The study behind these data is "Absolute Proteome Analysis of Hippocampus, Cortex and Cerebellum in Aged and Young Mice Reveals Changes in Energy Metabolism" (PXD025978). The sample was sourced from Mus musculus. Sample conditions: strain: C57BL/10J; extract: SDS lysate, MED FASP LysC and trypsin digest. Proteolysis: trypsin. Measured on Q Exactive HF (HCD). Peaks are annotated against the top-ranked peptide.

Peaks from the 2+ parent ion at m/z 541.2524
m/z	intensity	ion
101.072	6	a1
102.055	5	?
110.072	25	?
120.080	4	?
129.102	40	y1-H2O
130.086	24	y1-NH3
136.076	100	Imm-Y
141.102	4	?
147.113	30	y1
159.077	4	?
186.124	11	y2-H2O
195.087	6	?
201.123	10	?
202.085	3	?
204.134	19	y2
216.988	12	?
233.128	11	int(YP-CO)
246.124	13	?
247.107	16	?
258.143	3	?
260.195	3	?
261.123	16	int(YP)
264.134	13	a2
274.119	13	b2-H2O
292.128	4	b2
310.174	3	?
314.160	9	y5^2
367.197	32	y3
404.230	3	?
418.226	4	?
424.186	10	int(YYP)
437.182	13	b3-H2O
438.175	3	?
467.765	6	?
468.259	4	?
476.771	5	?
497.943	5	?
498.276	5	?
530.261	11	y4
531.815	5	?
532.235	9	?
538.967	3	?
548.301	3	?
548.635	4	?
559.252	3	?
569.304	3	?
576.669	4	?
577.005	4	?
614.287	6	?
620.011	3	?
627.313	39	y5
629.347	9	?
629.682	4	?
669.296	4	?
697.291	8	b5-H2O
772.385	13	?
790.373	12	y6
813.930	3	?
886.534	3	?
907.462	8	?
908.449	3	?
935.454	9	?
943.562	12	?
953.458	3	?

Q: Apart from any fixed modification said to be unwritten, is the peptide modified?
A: Nope.

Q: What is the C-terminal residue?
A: Lysine, written K.

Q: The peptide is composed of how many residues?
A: 8 residues.

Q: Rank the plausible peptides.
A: QYYPYYGK (confidence 99%)

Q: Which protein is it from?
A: Sodium/potassium-transporting ATPase subunit beta-1 (Atp1b1, P14094), residues 242 to 249.

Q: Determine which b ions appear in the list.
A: b2.

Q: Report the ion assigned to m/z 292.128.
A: Peak m/z 292.128 -> b2: the first 2 residues (QY), charge 1+.